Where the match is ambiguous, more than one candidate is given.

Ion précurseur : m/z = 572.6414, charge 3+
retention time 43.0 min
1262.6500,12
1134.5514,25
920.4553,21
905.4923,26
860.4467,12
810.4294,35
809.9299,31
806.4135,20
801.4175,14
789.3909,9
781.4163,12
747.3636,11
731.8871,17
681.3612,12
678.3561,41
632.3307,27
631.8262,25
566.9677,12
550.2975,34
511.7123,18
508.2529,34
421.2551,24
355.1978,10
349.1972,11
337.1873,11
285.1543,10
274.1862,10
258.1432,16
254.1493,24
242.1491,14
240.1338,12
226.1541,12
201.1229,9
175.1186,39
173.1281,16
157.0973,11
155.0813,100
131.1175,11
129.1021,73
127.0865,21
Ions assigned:
127.0865: a2
129.1021: int(GV-CO)
155.0813: b2
157.0973: int(GV)
173.1281: int(VT-CO)
175.1186: y1
201.1229: int(VT)
226.1541: a3
240.1338: int(GVT-H2O)
254.1493: b3
258.1432: int(GVT)
274.1862: y2
337.1873: b4-H2O
349.1972: b7++
355.1978: b4
421.2551: y3
550.2975: y4
566.9677: precursor-NH3+++
631.8262: y10++
632.3307: y10++ 13C
678.3561: y5
681.3612: y11++
731.8871: y12++
781.4163: y13++
789.3909: y6-NH3
801.4175: y14-NH3++
806.4135: y6
809.9299: y14++
810.4294: y14++ 13C
920.4553: y7
1134.5514: y9
1262.6500: y10
Candidate: PGVTVKDVNQQEFVR 99%
Mods: none; Molecular formula: C75H122N22O24; Calculated monoisotopic mass: 1714.9002 Da; Intensity explained: 85%; Backbone bonds with an ion: 14 of 14; Organism: Homo sapiens; Neutral mass: 1714.902 Da; Order not fixed by the main ion series: none

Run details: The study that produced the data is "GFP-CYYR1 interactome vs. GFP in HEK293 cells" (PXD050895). The material is from Homo sapiens. Conditions of this sample: strain: HEK293; material: cell lysate; extract: GFP-Trap affinity pull-down. The enzyme used for digestion was trypsin. Mass spectrometer: Q Exactive HF-X. Fragmentation method: HCD.